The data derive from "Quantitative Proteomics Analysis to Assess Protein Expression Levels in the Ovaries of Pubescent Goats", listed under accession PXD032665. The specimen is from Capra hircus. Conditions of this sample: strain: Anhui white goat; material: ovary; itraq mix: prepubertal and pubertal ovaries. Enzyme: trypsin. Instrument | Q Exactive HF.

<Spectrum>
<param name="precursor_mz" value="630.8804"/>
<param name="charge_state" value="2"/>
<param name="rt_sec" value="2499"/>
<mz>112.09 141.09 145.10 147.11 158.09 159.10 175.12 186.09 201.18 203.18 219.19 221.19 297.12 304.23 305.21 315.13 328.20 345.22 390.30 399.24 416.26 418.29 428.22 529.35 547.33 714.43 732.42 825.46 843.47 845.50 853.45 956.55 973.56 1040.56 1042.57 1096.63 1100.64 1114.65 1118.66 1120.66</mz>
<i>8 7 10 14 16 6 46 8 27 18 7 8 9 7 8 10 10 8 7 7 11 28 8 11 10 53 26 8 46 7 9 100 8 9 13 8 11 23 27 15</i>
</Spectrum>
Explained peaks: 956.55 b7-17 | 714.43 y7 | 843.47 y8 | 175.12 y1 | 418.29 b1 | 732.42 b4 | 158.09 y1-17 | 416.26 y4 | 529.35 y5 | 547.33 b2 | 328.20 y3-17 | 315.13 int. EGQ | 297.12 int. EGQ-18 | 825.46 y8-18 | 186.09 int. GQ | 345.22 y3 | 112.09 immonium R-17 | 305.21 tag ion | 973.56 b7 | 428.22 int. EGQL | 845.50 b5 | 390.30 a1 | 399.24 y4-17
Top hit: [+304.2054]-LEGQLAGLR - 99%
Calculated monoisotopic mass: 1259.7504 Da
Precursor mass error: -3.3 ppm
Cleavages seen: 7 of 8
Measured neutral mass: 1259.746 Da